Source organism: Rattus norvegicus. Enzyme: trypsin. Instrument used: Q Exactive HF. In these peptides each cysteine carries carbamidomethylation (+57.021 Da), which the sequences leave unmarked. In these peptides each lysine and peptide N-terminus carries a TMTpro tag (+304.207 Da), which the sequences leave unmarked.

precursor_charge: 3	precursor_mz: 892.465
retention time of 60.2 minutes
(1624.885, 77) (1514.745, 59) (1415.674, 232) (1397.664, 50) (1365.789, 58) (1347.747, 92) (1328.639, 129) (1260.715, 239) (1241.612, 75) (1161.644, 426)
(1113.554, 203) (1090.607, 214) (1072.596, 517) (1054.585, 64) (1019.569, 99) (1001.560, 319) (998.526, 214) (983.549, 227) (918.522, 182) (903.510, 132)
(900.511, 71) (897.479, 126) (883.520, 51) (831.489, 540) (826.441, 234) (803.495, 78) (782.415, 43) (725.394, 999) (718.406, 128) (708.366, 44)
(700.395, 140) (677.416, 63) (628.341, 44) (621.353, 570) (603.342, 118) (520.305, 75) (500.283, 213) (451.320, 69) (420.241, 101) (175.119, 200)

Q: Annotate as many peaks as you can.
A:
y1 +R	175.119
y4 +PLD	500.283
y6 +GA	628.341
y7 +P	725.394
y8 +T	826.441
y9 +A	897.479
y10 +T	998.526
y11 +D	1113.554
y12 +Q	1241.612
y13 +S	1328.639
y14 +S	1415.674
y15 +V	1514.745
b2 +SQ	520.305
b3 +T	621.353
b4 +P	718.406
b5 +L	831.489
b6 +S	918.522
b7 +T	1019.569
b8 +A	1090.607
b9 +A	1161.644
b10 +V	1260.715
b11 +S	1347.747
y7-NH3	708.366
y14-H2O	1397.664
b3-H2O	603.342
b4-H2O	700.395
b6-H2O	900.511
b7-H2O	1001.560
b8-H2O	1072.596
a5	803.495

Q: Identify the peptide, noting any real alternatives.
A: SQTPLSTAAVSSQDTATPGAPLDR
Confidence: 0.99

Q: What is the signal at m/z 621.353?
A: mz=621.353; ion=b3; description=the first 3 residues (SQT), charge 1+